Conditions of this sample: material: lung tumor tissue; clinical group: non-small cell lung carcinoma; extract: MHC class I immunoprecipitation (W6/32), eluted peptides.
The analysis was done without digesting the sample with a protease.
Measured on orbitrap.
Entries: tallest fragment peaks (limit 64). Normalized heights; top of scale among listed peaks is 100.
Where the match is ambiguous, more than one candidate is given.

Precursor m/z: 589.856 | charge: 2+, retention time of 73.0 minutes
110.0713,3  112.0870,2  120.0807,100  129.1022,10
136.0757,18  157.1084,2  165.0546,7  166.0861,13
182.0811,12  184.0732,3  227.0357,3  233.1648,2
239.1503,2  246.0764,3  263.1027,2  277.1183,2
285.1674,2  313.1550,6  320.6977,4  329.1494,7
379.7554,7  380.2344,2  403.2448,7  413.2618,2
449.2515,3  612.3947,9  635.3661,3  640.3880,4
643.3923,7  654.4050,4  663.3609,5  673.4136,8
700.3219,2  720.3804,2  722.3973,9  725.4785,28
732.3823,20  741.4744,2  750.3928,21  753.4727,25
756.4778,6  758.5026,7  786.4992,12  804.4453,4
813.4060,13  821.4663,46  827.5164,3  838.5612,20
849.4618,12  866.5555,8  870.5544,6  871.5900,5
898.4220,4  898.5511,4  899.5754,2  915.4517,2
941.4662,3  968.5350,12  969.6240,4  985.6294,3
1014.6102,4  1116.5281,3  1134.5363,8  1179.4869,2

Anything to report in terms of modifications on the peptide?
No, none to report.

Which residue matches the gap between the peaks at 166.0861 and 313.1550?
The spacing comes out at 147.0689. That corresponds to phenylalanine (F), residue mass 147.0684.

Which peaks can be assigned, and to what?
y1 +F 166.0861, y2 +F 313.1550, b3 +KQR 413.2618, b5 +QV 640.3880, b5^2 320.6977, b6 +L 753.4727, b7 +I 866.5555, b2-H2O 239.1503, a5 612.3947, a6 725.4785, a7 838.5612, imm(R-NH3) 112.0870, imm(F) 120.0807

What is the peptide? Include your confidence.
KQRQVLIFF (high, 98%)
Further peaks fit a co-eluting peptide: RVFPYSVFY (2+, m/z 589.31): y1 182.0811, y2 329.1494, b3 403.2448, b5 663.3609, b6 750.3928, b7 849.4618